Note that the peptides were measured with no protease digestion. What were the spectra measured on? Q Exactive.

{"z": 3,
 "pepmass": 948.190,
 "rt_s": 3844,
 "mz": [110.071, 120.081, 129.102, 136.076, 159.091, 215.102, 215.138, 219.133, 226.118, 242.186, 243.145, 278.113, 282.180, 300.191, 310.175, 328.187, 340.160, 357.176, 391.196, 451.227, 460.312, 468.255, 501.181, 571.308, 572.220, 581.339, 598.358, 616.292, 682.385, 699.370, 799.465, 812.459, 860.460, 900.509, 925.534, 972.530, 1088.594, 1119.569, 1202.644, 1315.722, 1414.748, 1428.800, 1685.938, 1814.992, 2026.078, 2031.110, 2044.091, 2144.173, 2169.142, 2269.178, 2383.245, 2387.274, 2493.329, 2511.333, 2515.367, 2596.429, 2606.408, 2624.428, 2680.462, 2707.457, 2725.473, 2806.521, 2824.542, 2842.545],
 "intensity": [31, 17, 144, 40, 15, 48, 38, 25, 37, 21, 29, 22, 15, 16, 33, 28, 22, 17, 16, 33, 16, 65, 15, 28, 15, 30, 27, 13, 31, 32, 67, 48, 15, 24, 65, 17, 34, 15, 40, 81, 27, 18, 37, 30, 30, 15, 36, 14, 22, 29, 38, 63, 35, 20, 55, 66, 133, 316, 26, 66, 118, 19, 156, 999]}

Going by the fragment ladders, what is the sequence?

The precursor at m/z 948.190 with charge 3+ has a neutral mass of 2841.548 Da.

From the C-terminus, the y series, with water plus one proton (19.018) as its origin:
y2 219.133: +200.115 = possibly L/I + S, or T + V (order not shown)
y4 460.312: +241.179 = possibly K + L/I (order not shown)
y 799.465: +339.153 = a gap that this step does not resolve
y 900.509: +101.044 = T
y 1414.748: +514.239 = a gap that this step does not resolve
y 2031.110: +616.362 = a gap that this step does not resolve
y 2387.274: +356.164 = a gap that this step does not resolve
y 2515.367: +128.093 = K
Delta mass, final y ion to intact peptide (MH+): 327.19 = a gap that this step does not resolve

b series | from N-terminus | start H+ (1.007):
b2 215.102: +214.095 = possibly D + V (order not shown)
b3 328.187: +113.085 = L/I
b5 571.308: +243.121 = possibly D + K, or R + S (order not shown)
b6 699.370: +128.062 = Q
b7 812.459: +113.089 = L/I
b8 925.534: +113.075 = L/I
b9 1088.594: +163.060 = Y
b10 1202.644: +114.050 = N
b11 1315.722: +113.078 = L/I
b12 1428.800: +113.078 = L/I
b14 1685.938: +257.138 = possibly E + K, or R + T (order not shown)
b15 1814.992: +129.054 = E
b17 2044.091: +229.099 = possibly Q + T (order not shown)
b 2383.245: +339.154 = a gap that this step does not resolve
b 2511.333: +128.088 = K
b 2624.428: +113.095 = L/I
b 2725.473: +101.045 = T
Delta mass, final b ion to full peptide (MH+ minus water): 99.07 = V

b 571.308 plus y 2387.274 differs from the neutral mass plus two protons by 115.02 = D
b 1814.992 plus y 900.509 differs from the neutral mass plus two protons by 128.06 = Q

These singly charged ions give only part of the sequence: (214.095 Da)LKDQLLYNLL(257.138 Da)EQT(339.154 Da)KLTV. L = Leu or Ile.

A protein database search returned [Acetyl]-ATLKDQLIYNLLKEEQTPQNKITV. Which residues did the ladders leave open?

214.095 Da is [Acetyl]-AT, whose residues add up to 214.095.
257.138 Da is KE, whose residues add up to 257.138.
339.154 Da is PQN, whose residues add up to 339.154.
The whole peptide comes to 2841.549 Da, against 2841.548 measured.

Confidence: 99%
Peak labels:
Imm-Y 136.076
b2 215.102
int TL 215.138
y2 219.133
int PQ 226.118
int LK 242.186
int NK 243.145
int YN 278.113
a3 300.191
b3-H2O 310.175
b3 328.187
int PQN 340.160
int DQL 357.176
int IYN 391.196
y4 460.312
int PQNK 468.255
b5 571.308
int PQNKI 581.339
int PQNKIT 682.385
b6 699.370
y7 799.465
b7 812.459
y8 900.509
b8 925.534
b9 1088.594
b10 1202.644
b11 1315.722
y12 1414.748
b12 1428.800
b14 1685.938
b15 1814.992
b17-H2O 2026.078
y17 2031.110
b17 2044.091
y18 2144.173
b19 2269.178
b20 2383.245
y20 2387.274
b21-H2O 2493.329
b21 2511.333
y21 2515.367
a22 2596.429
b22-H2O 2606.408
b22 2624.428
b23-H2O 2707.457
b23 2725.473
prec 2842.545